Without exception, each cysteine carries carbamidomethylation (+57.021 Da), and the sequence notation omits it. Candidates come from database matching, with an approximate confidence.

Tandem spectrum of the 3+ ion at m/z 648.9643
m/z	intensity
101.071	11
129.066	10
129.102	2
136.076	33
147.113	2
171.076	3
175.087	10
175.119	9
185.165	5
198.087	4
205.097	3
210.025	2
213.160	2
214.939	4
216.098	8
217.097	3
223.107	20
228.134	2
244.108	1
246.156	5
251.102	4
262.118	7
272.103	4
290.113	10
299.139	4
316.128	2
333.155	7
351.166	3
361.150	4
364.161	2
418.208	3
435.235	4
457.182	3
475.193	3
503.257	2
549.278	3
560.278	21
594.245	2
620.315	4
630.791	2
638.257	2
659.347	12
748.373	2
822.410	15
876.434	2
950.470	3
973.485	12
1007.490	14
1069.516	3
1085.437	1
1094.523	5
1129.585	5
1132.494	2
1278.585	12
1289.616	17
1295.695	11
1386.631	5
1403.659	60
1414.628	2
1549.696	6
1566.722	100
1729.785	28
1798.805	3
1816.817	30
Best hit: GASYYNCRPGAQANPYR
Confidence in the match: 0.99
Theoretical neutral mass: 1943.8697 Da | Precursor error: +0.7 ppm | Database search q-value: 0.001
Ion assignments: 1566.722 = y13; 1403.659 = y12; 136.076 = imm(Y); 1816.817 = y15; 1729.785 = y14; 223.107 = internal-SY-CO; 1289.616 = y11; 973.485 = y9; 101.071 = a2; 129.066 = b2; 175.119 = y1; 216.098 = b3; 1549.696 = y13-NH3; 1129.585 = y10; 1386.631 = y12-NH3; 198.087 = b3-H2O; 361.150 = b4-H2O; 620.315 = y5; 435.235 = y3; 251.102 = internal-SY; 418.208 = y3-NH3; 1798.805 = y15-H2O; 549.278 = y4; 638.257 = b6-H2O; 594.245 = internal-YNCR; 748.373 = y6; 876.434 = y8

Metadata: The sample originates from Nicotiana benthamiana. The sample: material: leaf; extract: streptavidin-enriched biotinylated proteins; treatment: biotin labelling; method: Q Exactive HF, top7; pooled peak list. The digesting enzyme was trypsin. The peak lists were processed by MaxQuant, which moves fragments of known charge to their 1+ m/z.